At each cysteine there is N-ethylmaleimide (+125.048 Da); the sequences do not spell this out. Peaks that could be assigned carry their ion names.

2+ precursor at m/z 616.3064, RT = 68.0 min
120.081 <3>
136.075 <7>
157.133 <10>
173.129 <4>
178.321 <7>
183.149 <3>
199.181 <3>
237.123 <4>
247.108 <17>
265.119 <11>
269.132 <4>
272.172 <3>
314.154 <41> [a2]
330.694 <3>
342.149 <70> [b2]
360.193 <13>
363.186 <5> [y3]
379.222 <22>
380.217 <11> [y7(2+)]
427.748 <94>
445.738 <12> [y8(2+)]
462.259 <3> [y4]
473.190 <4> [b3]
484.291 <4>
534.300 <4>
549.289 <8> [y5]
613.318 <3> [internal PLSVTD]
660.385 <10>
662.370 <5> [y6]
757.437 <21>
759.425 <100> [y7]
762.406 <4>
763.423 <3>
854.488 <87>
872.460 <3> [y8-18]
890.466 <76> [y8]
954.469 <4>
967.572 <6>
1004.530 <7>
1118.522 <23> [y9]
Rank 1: LCMPLSVTDK
Chance of being right: 99%
Next best: none
Theoretical neutral mass: 1230.5988 Da
Share of listed intensity explained: 50%
Backbone bonds with an ion: 7 of 9
Protein match: Geranylgeranyl transferase type-2 subunit beta (FGENESH: predicted gene_5.270, A0A0K3CAV0)
Order not fixed by the main ion series: T8-K10

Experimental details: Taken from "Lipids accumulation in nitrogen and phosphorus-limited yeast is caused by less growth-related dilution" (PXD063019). Species listed for the study: Yarrowia lipolytica and Rhodotorula toruloides. Sample details: strain: IFO0880; material: cells; method: label-free data-dependent acquisition, Orbitrap Fusion Lumos. Proteins were cut into peptides with trypsin. Ions fragmented via HCD.